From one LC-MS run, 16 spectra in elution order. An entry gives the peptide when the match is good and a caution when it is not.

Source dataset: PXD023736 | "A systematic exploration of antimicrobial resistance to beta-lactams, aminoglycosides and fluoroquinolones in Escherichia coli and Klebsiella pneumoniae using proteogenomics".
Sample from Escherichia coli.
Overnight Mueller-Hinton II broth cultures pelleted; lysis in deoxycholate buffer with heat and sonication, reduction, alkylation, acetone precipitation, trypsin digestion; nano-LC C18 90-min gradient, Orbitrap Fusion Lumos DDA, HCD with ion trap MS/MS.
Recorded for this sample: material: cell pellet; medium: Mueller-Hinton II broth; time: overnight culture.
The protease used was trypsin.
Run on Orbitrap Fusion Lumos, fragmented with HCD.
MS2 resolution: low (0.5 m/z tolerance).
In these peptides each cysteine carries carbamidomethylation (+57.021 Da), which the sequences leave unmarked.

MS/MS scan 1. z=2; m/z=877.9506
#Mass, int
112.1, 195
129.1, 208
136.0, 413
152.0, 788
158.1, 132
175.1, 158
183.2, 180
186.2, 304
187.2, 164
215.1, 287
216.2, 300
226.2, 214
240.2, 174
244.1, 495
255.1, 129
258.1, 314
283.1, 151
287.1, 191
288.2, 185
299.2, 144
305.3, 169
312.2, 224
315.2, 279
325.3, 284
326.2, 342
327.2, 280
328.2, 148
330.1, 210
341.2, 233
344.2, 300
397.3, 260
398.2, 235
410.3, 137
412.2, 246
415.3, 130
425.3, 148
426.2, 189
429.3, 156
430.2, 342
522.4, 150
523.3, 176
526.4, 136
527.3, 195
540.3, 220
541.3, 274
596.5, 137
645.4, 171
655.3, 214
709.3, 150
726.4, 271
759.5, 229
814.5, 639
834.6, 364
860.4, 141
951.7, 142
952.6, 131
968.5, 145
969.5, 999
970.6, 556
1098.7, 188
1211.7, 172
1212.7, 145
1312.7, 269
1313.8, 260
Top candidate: ANTGVTLEPINSQN[Deamidated]APK (prob. 70%) / ANTGVTLEPINSQ[Deamidated]NAPK (prob. 25%)
Organism: Escherichia coli
Peak labels, taking the likeliest candidate: 969.5 y9 | 970.6 y9 M+1 | 244.1 y2 | 430.2 y4 | 326.2 b4-H2O | 186.2 b2 | 344.2 b4 | 315.2 y3 | 541.3 y5-NH3 | 1312.7 y12 | 1313.8 y12 M+1 | 412.2 y4-H2O | 759.5 y7 | 540.3 y5-H2O | 226.2 y2-H2O | 129.1 y1-H2O | 527.3 b6-NH3 | 287.1 b3 | 426.2 b5-NH3 | 1098.7 y10 | 1211.7 y11 | 645.4 y6 | 425.3 b5-H2O | 1212.7 y11 M+1 | 526.4 b6-H2O | 158.1 a2 | 415.3 a5

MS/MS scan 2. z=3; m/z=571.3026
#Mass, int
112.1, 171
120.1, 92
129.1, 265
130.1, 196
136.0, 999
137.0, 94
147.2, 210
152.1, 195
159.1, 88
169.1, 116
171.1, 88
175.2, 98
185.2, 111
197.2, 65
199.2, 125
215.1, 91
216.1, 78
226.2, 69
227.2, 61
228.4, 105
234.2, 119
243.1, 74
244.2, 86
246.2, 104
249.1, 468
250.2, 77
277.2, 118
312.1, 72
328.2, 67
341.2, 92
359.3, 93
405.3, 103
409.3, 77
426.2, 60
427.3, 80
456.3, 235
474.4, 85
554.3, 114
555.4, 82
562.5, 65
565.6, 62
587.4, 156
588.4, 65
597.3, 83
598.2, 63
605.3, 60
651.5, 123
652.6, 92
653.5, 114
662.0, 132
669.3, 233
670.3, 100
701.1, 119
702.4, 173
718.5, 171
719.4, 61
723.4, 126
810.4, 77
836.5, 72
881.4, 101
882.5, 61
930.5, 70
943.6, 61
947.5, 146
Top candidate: YLIEN[Deamidated]NKINAEYVK (prob. 50%) / YLIENN[Deamidated]KINAEYVK (prob. 50%)
Organism: Escherichia coli
Peak labels, taking the likeliest candidate: 136.0 Y immonium | 249.1 a2 | 129.1 y1-H2O | 147.2 y1 | 718.5 y12++ | 662.0 y11++ | 723.4 y6 | 277.2 b2 | 246.2 y2 | 597.3 y10++ | 409.3 y3 | 836.5 y7 | 565.6 parent-H2O+++

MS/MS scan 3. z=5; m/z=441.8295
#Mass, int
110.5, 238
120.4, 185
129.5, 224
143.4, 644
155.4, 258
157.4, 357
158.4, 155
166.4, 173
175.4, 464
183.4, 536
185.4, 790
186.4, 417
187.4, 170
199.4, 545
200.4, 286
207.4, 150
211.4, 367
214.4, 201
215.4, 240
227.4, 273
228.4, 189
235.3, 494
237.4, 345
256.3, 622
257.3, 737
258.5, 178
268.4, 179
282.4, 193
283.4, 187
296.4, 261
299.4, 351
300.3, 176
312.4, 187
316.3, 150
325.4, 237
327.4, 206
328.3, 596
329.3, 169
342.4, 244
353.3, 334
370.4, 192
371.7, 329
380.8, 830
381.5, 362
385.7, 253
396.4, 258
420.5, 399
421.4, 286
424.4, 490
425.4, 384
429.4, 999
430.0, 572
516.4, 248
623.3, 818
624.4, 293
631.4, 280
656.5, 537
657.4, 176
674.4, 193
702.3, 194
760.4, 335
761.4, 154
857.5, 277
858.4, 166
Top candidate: KAAIDNAIHQAQELAN[Deamidated]GFHR (prob. 65%)
Peak labels: 631.4 y5 or b12++ | 516.4 y4 | 702.3 y6 | 312.4 y2 | 316.3 y5++

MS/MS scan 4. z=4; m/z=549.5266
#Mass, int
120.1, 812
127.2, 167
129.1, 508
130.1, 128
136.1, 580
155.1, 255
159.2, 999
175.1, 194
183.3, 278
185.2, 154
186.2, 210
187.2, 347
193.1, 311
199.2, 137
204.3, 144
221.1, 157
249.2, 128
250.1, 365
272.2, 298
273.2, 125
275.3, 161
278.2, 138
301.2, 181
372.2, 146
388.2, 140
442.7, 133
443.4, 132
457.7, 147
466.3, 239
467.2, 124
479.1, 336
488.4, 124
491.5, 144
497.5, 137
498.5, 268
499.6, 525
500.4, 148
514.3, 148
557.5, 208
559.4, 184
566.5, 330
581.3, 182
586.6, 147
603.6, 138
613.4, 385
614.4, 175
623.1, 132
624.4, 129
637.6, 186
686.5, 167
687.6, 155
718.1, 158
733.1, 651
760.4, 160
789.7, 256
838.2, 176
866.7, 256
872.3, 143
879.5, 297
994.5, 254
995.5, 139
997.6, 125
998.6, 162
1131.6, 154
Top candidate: SVNYGPLGYIHN[Deamidated]GKIDYQR (prob. 98%)
Elemental formula: C99H147N27O30
Theoretical neutral mass: 2194.0807 Da
Intensity explained: 38%
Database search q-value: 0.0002
Organism: Escherichia coli
Peak labels: 159.2 a2 | 733.1 y12++ | 136.1 Y immonium | 187.2 b2 | 566.5 y9++ | 879.5 y7 | 866.7 y15++ | 789.7 y13++ | 994.5 y8 | 466.3 y3 | 557.5 y9-H2O++ | 175.1 y1 | 581.3 y4 | 301.2 b3 | 838.2 y14++ | 760.4 a8 | 1131.6 y9 | 995.5 y8 M+1 | 623.1 y10++

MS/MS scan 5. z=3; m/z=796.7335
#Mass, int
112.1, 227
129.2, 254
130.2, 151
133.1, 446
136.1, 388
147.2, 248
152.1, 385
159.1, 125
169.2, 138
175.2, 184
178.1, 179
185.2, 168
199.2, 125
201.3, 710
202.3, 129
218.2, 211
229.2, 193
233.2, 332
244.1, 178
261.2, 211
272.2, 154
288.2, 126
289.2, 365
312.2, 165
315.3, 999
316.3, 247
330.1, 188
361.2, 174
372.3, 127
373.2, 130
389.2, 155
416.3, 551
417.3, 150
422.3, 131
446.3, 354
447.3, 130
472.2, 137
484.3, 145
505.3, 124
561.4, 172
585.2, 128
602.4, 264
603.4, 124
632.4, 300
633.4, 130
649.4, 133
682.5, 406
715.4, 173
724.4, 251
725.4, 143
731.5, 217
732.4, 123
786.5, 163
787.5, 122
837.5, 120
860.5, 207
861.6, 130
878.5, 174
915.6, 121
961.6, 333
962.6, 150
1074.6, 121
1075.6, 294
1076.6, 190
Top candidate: KFAHSN[Deamidated]GQLNDTLTEVADGTLR (prob. 50%) / KFAHSNGQLN[Deamidated]DTLTEVADGTLR (prob. 15%) / KFAHSNGQLNDTLTEVADGTLR with an M+1 precursor (prob. 10%)
Peak labels, taking the likeliest candidate: 446.3 y4 | 961.6 y9 | 632.4 y6 | 731.5 y7 | 860.5 y8 | 175.2 y1 | 715.4 a7 | 561.4 y5 | 389.2 y3 | 962.6 y9 M+1 | 484.3 b4 | 447.3 y4 M+1 | 861.6 y8 M+1 | 633.4 y6 M+1 | 372.3 y3-NH3 or b7++ | 288.2 y2 | 732.4 y7 M+1 | 1074.6 y10

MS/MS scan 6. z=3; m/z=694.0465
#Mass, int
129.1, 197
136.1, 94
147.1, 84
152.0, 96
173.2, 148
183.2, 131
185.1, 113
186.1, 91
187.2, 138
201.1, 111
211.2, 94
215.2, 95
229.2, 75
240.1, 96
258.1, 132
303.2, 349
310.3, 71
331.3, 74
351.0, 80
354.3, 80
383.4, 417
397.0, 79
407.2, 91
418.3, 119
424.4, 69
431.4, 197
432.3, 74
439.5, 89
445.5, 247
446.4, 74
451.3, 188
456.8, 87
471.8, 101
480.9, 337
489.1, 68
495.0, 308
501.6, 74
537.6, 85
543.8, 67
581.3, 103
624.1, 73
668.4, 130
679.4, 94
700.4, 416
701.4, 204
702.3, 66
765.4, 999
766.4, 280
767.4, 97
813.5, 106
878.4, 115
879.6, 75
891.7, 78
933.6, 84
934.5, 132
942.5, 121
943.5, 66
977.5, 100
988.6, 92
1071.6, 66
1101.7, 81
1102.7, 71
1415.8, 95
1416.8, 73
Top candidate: LTPPAGKPMPIVIPSYN[Deamidated]GAR (prob. 99%)
Elemental formula: C95H154N24O26S
Theoretical neutral mass: 2079.1187 Da
Intensity explained: 38%
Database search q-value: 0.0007
Organism: Escherichia coli
Peak labels: 765.4 y7 | 383.4 y7++ | 303.2 y3 | 766.4 y7 M+1 | 187.2 a2 | 668.4 y6 | 418.3 y4 | 878.4 y8 | 581.3 y5 | 977.5 y9 | 152.0 y3++ | 1415.8 y13 | 215.2 b2 | 136.1 Y immonium | 933.6 y18++ | 879.6 y8 M+1 | 229.2 y2-NH3 | 1416.8 y13 M+1

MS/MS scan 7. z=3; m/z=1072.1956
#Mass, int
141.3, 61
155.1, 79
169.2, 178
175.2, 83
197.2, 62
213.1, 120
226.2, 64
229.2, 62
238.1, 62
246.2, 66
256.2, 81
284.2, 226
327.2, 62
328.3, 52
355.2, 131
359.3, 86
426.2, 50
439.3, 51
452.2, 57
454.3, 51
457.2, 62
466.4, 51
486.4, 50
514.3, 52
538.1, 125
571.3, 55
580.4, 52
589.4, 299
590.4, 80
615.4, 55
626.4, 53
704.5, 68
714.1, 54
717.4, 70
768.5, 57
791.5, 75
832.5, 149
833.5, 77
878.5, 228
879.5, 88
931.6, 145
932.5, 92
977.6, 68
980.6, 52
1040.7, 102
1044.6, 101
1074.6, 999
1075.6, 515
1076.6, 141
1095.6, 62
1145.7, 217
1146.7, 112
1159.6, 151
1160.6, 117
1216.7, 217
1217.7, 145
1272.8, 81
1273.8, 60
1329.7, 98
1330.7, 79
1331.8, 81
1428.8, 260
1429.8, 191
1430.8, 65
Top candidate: KLM[Oxidation]AEGADVIDLGPASSNPDAAPVSSDTEIAR with an M+1 precursor (prob. 95%)
Elemental formula: C134H221N37O52S
Theoretical neutral mass: 3212.5507 Da
Intensity explained: 70%
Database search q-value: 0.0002
Organism: Escherichia coli
Peak labels: 1074.6 y10 | 1075.6 y10 M+1 | 589.4 y5 or b5 | 1428.8 y14 | 878.5 y8 | 1145.7 y11 | 1216.7 y12 | 1429.8 y14 M+1 | 1159.6 b11 | 832.5 b8 | 1217.7 y12 M+1 | 931.6 b9 | 538.1 y10++ | 1160.6 b11 M+1 | 1146.7 y11 M+1 | 1044.6 b10 | 1329.7 b13 | 932.5 b9 M+1 | 879.5 y8 M+1 | 359.3 y3 | 175.2 y1 | 1331.8 y13 | 1272.8 b12 | 1330.7 b13 M+1 | 833.5 b8 M+1 | 791.5 y7 | 717.4 b7 | 704.5 y6 | 977.6 y9 | 246.2 y2 | 229.2 y2-NH3 | 1273.8 b12 M+1 | 714.1 b14++ | 580.4 b11++ | 466.4 b9++

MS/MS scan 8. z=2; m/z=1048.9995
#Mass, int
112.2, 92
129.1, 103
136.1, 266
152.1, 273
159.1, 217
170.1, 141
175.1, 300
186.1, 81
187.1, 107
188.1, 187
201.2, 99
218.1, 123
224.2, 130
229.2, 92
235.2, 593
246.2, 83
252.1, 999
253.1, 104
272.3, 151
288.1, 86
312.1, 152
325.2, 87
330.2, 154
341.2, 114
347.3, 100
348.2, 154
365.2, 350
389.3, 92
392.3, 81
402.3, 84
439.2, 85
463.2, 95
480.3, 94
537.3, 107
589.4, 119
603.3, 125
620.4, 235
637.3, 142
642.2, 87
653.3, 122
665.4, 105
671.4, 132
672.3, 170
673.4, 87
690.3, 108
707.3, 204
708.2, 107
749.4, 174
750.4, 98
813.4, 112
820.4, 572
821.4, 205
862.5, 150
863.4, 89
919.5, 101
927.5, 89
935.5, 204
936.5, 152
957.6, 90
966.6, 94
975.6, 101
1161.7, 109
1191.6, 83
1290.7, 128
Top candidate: NHLN[Deamidated]GNGVEIIDISPMGCR (prob. 98%)
Elemental formula: C86H141N27O30S2
Theoretical neutral mass: 2095.9779 Da
Intensity explained: 49%
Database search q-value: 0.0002
Organism: Escherichia coli
Peak labels: 252.1 b2 | 235.2 b2-NH3 | 820.4 y7 | 365.2 b3 | 175.1 y1 | 620.4 y5 | 821.4 y7 M+1 | 935.5 y8 | 707.3 y6 | 348.2 b3-NH3 | 224.2 a2 | 1290.7 y11 | 603.3 y5-NH3 | 1161.7 y10 | 690.3 b7-H2O or y6-NH3 | 537.3 b5 | 919.5 b9-NH3 | 347.3 b3-H2O | 463.2 b4-NH3 | 480.3 b4 | 392.3 y3

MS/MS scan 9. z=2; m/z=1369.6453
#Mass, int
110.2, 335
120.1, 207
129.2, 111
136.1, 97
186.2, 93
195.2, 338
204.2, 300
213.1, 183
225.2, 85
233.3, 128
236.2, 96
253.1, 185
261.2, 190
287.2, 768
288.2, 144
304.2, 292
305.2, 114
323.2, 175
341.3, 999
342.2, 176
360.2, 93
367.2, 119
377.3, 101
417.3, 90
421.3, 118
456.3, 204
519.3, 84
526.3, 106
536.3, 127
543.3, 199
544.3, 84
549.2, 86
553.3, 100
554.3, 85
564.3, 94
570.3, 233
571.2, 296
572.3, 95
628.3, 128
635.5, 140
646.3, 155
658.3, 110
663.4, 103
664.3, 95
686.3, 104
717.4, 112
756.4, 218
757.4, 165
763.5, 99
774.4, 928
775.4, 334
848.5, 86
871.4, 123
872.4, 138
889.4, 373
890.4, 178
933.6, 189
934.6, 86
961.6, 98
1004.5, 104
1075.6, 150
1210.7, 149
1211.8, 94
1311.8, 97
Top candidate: FRPYVGAGINYTTFFDN[Deamidated]GFNDHGK (prob. 95%)
Elemental formula: C127H172N32O37
Theoretical neutral mass: 2737.2561 Da
Intensity explained: 65%
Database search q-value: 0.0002
Organism: Escherichia coli
Peak labels: 341.3 y3 | 774.4 y7 | 287.2 b2-NH3 | 889.4 y8 | 110.2 H immonium | 775.4 y7 M+1 | 204.2 y2 | 304.2 b2 | 570.3 y5 | 756.4 y7-H2O | 456.3 y4 | 933.6 a9 | 890.4 y8 M+1 | 323.2 y3-H2O | 646.3 b5-NH3 | 1075.6 b10 | 1210.7 a11 | 635.5 a5 | 872.4 y8-NH3 | 536.3 a4 | 871.4 y8-H2O | 717.4 y6 | 129.2 y1-H2O | 1004.5 y9 | 663.4 b5 | 553.3 y5-NH3 | 763.5 a7 | 961.6 b9 | 136.1 Y immonium | 1311.8 a12 | 564.3 b4 | 186.2 y2-H2O | 848.5 b8

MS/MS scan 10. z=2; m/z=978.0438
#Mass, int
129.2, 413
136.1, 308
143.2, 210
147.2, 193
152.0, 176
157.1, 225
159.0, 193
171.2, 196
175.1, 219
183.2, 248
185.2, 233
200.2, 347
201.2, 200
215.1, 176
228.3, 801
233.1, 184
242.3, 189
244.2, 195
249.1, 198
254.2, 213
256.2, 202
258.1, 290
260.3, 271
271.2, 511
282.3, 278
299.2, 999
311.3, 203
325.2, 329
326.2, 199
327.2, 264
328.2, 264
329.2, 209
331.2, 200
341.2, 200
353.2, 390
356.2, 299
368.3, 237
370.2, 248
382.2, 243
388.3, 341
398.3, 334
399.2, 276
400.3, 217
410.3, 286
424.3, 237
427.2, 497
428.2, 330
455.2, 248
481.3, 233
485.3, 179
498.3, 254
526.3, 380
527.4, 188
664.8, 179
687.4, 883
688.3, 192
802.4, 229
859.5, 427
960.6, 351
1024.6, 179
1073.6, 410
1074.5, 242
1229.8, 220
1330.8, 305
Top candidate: VGAAVGAVTGVLTGN[Deamidated]GLEGAIK (prob. 95%)
Elemental formula: C85H147N23O29
Theoretical neutral mass: 1954.0735 Da
Intensity explained: 48%
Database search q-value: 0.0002
Organism: Escherichia coli
Peak labels: 299.2 b4 | 687.4 y7 | 228.3 b3 | 271.2 a4 | 859.5 y9 | 129.2 a2 | 1073.6 y11 | 526.3 b7 | 960.6 y10 | 200.2 a3 | 388.3 y4 | 398.3 b5 | 1330.8 y14 | 260.3 y2 | 498.3 a7 | 455.2 b6 | 1074.5 y11 M+1 | 802.4 y8 | 157.1 b2 | 1229.8 y13 | 331.2 y3 | 147.2 y1 | 688.3 y7 M+1 | 242.3 y2-H2O

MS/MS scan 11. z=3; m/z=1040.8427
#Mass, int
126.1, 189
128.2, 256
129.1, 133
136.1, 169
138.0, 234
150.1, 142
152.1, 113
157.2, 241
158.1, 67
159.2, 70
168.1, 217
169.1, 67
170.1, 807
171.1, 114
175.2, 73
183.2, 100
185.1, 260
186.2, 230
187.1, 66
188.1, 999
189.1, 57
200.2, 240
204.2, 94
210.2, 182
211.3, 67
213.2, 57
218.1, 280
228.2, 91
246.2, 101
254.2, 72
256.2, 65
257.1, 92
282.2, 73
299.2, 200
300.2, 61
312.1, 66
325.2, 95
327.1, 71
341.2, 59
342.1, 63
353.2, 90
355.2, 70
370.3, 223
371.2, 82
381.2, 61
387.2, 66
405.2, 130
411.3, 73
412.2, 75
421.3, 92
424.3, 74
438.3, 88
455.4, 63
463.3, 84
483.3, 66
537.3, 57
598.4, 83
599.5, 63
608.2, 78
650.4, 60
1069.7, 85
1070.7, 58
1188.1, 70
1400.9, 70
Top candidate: AIANIAQGLESCLYLGNM[Oxidation]DSLRDWGHAK with an M+1 precursor (prob. 80%) / AIANIAQGLESCLYLGN[Deamidated]M[Oxidation]DSLRDWGHAK (prob. 5%)
Organism: Escherichia coli
Peak labels, taking the likeliest candidate: 218.1 y2 | 185.1 b2 | 157.2 a2 | 200.2 y2-H2O | 370.3 b4 | 136.1 Y immonium | 228.2 a3 | 353.2 b4-NH3 | 1069.7 y9 or b20++ | 598.4 y5 | 412.2 y4 | 355.2 y3 | 159.2 W immonium | 483.3 b5 | 256.2 b3 | 455.4 a5 | 537.3 b6-NH3

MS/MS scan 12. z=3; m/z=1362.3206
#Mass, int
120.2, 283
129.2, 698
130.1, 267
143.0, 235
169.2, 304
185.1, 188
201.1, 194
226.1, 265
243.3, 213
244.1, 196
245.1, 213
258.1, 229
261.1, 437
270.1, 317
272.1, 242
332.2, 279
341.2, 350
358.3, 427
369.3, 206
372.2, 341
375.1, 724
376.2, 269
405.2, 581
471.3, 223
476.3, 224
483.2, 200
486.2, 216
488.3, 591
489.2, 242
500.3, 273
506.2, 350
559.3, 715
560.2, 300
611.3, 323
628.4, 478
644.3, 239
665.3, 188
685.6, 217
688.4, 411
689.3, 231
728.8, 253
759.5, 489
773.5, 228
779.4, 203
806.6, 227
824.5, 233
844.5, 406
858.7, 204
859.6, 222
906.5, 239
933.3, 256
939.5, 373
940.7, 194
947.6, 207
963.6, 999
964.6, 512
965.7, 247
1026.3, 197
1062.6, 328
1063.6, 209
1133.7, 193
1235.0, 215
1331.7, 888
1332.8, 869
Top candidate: AADNKKPVNSWTCEDFLAVDESFQPTAVGFAEALNNK with an M+1 precursor (prob. 50%) / AADNKKPVN[Deamidated]SWTCEDFLAVDESFQPTAVGFAEALNNK (prob. 35%)
Organism: Escherichia coli
Peak labels, taking the likeliest candidate: 963.6 y9 | 1331.7 y13 | 1332.8 y13 M+1 | 375.1 y3 | 559.3 y5 | 129.2 y1-H2O | 488.3 y4 | 964.6 y9 M+1 | 759.5 y7 | 628.4 b6 | 261.1 y2 | 688.4 y6 | 372.2 b4 | 1062.6 y10 | 611.3 b6-NH3 | 560.2 y5 M+1 | 120.2 F immonium | 500.3 b5 | 489.2 y4 M+1 | 906.5 y8 | 143.0 b2 | 824.5 b8 | 689.3 y6 M+1 | 258.1 b3 | 471.3 y4-NH3 | 1063.6 y10 M+1 | 483.2 b5-NH3 | 1133.7 y11

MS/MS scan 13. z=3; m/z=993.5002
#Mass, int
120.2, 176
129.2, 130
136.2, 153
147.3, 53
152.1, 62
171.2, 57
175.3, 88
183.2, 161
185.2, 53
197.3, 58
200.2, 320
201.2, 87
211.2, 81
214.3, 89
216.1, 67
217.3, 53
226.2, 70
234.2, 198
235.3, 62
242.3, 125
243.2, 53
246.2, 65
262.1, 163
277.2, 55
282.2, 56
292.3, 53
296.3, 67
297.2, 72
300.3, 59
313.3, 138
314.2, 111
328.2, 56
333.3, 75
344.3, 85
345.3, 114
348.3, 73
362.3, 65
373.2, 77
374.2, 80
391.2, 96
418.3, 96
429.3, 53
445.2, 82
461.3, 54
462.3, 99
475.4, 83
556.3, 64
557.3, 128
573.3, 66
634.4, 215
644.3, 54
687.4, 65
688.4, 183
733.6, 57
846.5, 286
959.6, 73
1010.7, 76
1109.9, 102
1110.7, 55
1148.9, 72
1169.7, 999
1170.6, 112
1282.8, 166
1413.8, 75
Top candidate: AQNFEAVAQYQFDFGLRPSVAYLQSK with an M+1 precursor (prob. 85%)
Elemental formula: C137H201N35O40
Theoretical neutral mass: 2976.4770 Da
Intensity explained: 31%
Organism: Escherichia coli
Peak labels: 200.2 b2 | 234.2 y2 | 120.2 F immonium | 183.2 b2-NH3 | 136.2 Y immonium | 129.2 y1-H2O | 345.3 y3-NH3 | 1109.9 y19++ | 344.3 y3-H2O | 475.4 y4 | 959.6 b9 | 1148.9 y10 | 297.2 b3-NH3 | 296.3 b3-H2O | 216.1 y2-H2O | 573.3 b5-NH3 | 362.3 y3 | 733.6 y13++ | 461.3 b4 | 644.3 b6-NH3 | 147.3 y1

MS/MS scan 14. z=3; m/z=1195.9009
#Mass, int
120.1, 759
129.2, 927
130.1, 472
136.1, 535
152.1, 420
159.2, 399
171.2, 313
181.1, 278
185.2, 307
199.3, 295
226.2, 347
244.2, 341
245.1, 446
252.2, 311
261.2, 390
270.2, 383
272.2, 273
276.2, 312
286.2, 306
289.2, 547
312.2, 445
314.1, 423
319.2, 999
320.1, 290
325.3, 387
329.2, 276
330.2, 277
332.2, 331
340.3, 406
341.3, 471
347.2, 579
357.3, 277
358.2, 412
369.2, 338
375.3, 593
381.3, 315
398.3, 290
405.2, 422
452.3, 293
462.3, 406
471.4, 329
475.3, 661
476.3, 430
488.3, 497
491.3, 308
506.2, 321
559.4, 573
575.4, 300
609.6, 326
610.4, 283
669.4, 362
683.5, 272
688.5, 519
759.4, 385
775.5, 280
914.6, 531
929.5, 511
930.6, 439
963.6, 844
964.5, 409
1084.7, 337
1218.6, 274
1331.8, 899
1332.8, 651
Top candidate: KPVN[Deamidated]SWTCEDFLAVDESFQPTAVGFAEALNNK (prob. 75%)
Peak labels: 129.2 y1-H2O | 1331.8 y13 | 963.6 y9 | 120.1 F immonium | 1332.8 y13 M+1 | 375.3 y3 | 559.4 y5 | 688.5 y6 | 488.3 y4 | 964.5 y9 M+1 | 159.2 W immonium | 261.2 y2 | 325.3 b3 | 759.4 y7 | 226.2 b2 | 775.5 b13++ | 357.3 y3-H2O or b6++ | 1218.6 b10 | 683.5 b11++

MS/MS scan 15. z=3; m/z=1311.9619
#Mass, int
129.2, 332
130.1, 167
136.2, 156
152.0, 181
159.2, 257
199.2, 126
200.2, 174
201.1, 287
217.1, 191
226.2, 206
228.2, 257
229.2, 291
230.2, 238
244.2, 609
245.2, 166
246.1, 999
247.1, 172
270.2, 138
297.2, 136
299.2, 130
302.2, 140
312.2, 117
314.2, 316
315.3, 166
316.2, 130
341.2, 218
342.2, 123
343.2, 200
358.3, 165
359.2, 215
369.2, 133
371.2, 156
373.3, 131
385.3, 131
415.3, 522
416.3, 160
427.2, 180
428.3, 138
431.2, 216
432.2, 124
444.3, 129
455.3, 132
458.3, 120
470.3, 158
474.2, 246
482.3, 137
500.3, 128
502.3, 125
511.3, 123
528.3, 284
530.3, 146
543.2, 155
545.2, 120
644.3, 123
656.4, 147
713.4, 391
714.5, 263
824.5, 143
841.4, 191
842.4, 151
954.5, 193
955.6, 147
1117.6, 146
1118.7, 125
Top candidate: MNIDTDTQWATWEGVLNYYKANEAYLQGQLGNPK with an M+2 precursor (prob. 80%)
Peak labels: 246.1 b2 | 244.2 y2 | 415.3 y4 | 713.4 y7 | 129.2 y1-H2O | 528.3 y5 | 159.2 W immonium | 474.2 b4 | 341.2 y3-NH3 or b3-H2O | 359.2 b3 | 226.2 y2-H2O | 954.5 y9 | 841.4 y8 | 358.3 y3 | 416.3 y4 M+1 | 136.2 Y immonium | 656.4 y6 | 955.6 y9 M+1 | 1117.6 y10 | 1118.7 y10 M+1 | 511.3 y5-NH3

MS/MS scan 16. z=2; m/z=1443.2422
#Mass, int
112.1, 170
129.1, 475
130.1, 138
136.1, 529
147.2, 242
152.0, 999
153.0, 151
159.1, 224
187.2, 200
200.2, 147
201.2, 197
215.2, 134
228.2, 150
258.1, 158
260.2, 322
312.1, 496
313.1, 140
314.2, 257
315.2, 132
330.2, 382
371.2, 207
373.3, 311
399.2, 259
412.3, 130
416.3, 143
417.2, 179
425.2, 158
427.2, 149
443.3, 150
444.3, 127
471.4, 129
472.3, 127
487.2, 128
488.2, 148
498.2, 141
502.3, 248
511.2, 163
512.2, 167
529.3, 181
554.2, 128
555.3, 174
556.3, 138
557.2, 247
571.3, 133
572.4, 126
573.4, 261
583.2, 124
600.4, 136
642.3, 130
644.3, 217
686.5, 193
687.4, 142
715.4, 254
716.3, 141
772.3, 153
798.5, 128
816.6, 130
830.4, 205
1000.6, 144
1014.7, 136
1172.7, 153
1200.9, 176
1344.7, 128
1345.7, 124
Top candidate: SVN[Deamidated]DVKADEQILDIGDASAQELAEILK (prob. 90%)
Elemental formula: C123H205N31O48
Theoretical neutral mass: 2884.4553 Da
Intensity explained: 36%
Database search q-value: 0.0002
Organism: Escherichia coli
Peak labels: 129.1 y1-H2O | 260.2 y2 | 373.3 y3 | 573.4 y5 | 399.2 b4-H2O | 715.4 b7 | 502.3 y4 | 147.2 y1 | 159.1 a2 | 644.3 b6 | 830.4 b8 | 187.2 b2 | 686.5 y6 | 417.2 b4 | 1172.7 y11 | 488.2 a5 | 716.3 b7 M+1 | 498.2 b5-H2O | 1014.7 y9 | 798.5 y7-NH3 | 1344.7 y13 | 1345.7 y13 M+1